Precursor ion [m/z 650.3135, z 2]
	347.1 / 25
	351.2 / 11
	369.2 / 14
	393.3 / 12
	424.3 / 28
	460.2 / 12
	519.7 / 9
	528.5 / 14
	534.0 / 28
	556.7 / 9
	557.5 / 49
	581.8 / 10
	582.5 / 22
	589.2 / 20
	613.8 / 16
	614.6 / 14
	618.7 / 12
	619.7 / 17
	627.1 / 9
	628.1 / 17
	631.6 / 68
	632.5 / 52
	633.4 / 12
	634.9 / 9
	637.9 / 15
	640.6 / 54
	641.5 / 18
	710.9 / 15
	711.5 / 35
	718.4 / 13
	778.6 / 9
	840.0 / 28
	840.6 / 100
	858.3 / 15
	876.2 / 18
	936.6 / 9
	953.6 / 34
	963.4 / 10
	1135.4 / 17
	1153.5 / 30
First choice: ADC[+57.0215]IEESASALK[+6.0201] (almost certain)
Mods: carbamidomethylation on C3 and a heavy SILAC label on K12; Chemical formula: C46[13C]6H88N14O22S; Calculated monoisotopic mass: 1298.6120 Da; Matched intensity: 43%; Cleavages seen: 7 of 11; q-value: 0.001; Protein: Probable GTPase-activating protein GYL1 (GYL1, Q04322); Residues: 131-142; Measured neutral mass: 1298.612 Da; Order taken from the database: A1-D2, S7-A8, A10-K12
Ion assignments:
b3: 347.1
y4: 424.3
b4: 460.2
y10++: 557.5
y6: 582.5
b5: 589.2
y7: 711.5
b6: 718.4
y8: 840.6
b8-H2O: 858.3
b8: 876.2
y9-NH3: 936.6
y9: 953.6
b9: 963.4

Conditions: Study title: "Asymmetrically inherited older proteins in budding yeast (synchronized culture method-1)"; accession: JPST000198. Sample: Saccharomyces cerevisiae. The sample: material: mother cells; treatment: alpha-factor synchronization; time: one cell cycle after G1 release; fraction: fraction 2. The digest was prepared with trypsin. Instrument for these spectra: LTQ Orbitrap. MS2 resolution: low (0.5 m/z tolerance).